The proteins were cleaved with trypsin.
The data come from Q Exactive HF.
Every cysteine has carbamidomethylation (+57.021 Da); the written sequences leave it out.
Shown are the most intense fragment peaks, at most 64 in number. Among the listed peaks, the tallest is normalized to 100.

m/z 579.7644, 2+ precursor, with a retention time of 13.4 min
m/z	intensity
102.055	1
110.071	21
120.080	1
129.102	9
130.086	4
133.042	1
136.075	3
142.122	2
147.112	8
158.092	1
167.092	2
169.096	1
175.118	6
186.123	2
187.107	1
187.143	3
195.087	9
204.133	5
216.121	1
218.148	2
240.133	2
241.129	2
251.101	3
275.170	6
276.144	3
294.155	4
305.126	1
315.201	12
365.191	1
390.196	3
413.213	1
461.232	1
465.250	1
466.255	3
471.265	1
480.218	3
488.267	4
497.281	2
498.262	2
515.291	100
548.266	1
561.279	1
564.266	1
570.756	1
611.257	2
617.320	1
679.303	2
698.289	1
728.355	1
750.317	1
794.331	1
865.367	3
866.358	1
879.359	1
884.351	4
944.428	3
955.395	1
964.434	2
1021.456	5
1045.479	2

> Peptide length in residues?
12 residues in total.

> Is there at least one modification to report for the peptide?
No.

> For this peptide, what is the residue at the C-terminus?
Lysine, written K.

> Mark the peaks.
147.11 [y1]; 204.13 [y2]; 275.17 [y3]; 390.20 [y4]; 461.23 [y5]; 548.27 [y6]; 679.30 [y7]; 794.33 [y8]; 865.37 [y9]; 964.43 [y10]; 1021.46 [y11]; 195.09 [b2]; 294.16 [b3]; 365.19 [b4]; 480.22 [b5]; 611.26 [b6]; 698.29 [b7]; 884.35 [b9]; 955.40 [b10]; 129.10 [y1-H2O]; 130.09 [y1-NH3]; 186.12 [y2-H2O]; 187.11 [y2-NH3]; 276.14 [b3-H2O]; 167.09 [a2]; 570.76 [precursor-H2O++]; 110.07 [imm(H)]

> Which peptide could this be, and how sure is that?
* HGVADMSADAGK, probability 0.99

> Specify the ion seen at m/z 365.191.
Assignment for m/z 365.191: b4, i.e. the first 4 residues (HGVA), charge 1+.

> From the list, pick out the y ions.
y1, y2, y3, y4, y5, y6, y7, y8, y9, y10 and y11.

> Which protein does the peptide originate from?
Uncharacterized protein LOC116290565 (LOC116290565, A0A6P8HLJ6, Actinia tenebrosa), residues 238 to 249.

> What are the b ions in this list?
b2, b3, b4, b5, b6, b7, b9 and b10.